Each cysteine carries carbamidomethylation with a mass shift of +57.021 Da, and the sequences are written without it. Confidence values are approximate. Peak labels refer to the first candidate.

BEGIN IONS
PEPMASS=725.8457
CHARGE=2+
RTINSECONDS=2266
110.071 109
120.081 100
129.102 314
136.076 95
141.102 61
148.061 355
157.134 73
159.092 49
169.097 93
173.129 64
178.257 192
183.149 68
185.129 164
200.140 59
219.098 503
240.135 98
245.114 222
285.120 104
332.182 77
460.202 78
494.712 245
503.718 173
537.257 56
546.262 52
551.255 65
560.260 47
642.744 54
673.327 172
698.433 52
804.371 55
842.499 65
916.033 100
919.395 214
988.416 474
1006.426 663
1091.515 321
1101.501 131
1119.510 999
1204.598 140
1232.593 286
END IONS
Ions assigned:
- y1, 148.061
- y2, 219.098
- y3, 332.182
- b6, 673.327
- b7, 804.371
- b8, 919.395
- b8²⁺, 460.202
- b9, 1006.426
- b9²⁺, 503.718
- b10, 1119.510
- b10²⁺, 560.260
- b11, 1232.593
- b9-H2O, 988.416
- b9-H2O²⁺, 494.712
- b10-H2O, 1101.501
- b10-H2O²⁺, 551.255
- a10, 1091.515
- a11, 1204.598
- IA-CO internal, 157.134
- IA internal, 185.129
ID: NSRSLDMDSIIAE
Conf.: confident, 99%
Alternative assignments: nothing close
Formula: C58H99N17O24S; Protein match: Keratin, type II cytoskeletal 8 (KRT8, P05787); Position in protein: 250-262; Termini: one end was not made by the enzyme; Stretches of unproven order: N1-D6

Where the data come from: The sample under study is from Homo sapiens. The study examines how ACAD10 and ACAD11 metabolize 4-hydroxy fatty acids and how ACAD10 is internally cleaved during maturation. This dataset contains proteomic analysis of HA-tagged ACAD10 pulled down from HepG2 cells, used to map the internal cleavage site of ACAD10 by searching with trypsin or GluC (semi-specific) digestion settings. The sample: material: cell lysate affinity pull-down; extract: anti-HA pull-down. Proteins were proteolysed with Glu-C. Fragment spectra were generated by HCD and measured on Orbitrap Fusion Lumos.